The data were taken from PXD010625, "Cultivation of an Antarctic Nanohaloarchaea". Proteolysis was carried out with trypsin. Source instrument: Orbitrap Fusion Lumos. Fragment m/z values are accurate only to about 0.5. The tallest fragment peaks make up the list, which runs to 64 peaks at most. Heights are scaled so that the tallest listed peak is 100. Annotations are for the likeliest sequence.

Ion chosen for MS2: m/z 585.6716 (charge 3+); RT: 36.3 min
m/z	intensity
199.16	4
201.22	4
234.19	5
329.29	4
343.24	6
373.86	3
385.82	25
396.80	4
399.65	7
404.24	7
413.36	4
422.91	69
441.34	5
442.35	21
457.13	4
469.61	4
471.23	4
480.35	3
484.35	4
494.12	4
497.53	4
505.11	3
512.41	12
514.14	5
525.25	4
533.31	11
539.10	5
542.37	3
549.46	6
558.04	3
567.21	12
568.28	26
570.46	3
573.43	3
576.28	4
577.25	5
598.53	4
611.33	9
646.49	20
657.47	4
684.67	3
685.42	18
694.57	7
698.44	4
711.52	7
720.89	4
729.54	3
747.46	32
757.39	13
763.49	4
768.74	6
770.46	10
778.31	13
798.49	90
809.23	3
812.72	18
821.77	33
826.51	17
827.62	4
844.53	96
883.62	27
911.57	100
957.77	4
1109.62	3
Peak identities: y2 234.19, y4 404.24, y5 533.31, y6 646.49, y7 747.46, y8 844.53, y8(2+) 422.91, y13(2+) 720.89, y14(2+) 778.31, y15(2+) 821.77, b2 201.22, b5 570.46, b6 685.42, b6(2+) 343.24, b7 798.49, b8 911.57, b10 1109.62, y7-H2O 729.54, y8-H2O 826.51, y15-H2O(2+) 812.72, a7 770.46, a8 883.62, y8-H2O isotope 827.62
Shortlist:
- ISNVRDLLPTLEAVSK: 99%
Chemical formula: C77H135N21O25
Calculated mass: 1753.9938 Da
Precursor error: -0.5 ppm
Precursor neutral mass: 1753.993 Da